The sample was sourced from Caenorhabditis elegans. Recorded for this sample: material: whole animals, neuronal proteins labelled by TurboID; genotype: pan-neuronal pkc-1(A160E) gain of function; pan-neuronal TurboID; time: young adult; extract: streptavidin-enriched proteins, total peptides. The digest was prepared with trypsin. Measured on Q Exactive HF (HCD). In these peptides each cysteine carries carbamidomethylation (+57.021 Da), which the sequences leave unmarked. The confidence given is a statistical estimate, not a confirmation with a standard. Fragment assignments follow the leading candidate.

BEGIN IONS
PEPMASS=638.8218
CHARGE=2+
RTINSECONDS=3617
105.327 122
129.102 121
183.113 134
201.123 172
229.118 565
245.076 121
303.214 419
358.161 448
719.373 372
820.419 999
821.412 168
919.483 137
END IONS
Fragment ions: y2 +KR (303.214), y6 (719.373), y7 +T (820.419), y8 +V (919.483), b2 +ID (229.118), b3 +E (358.161), a2 (201.123), int(DE) (245.076)
First choice: IDEVTAETDKR
Est. probability: 99%
Mods: none
Monoisotopic mass: 1275.6307 Da
Precursor error: -1.3 ppm
Protein match: SAP domain-containing protein (CELE_Y53G8AR.6, Q9N3G0)
Protein positions: 116-126
Taxon: Caenorhabditis elegans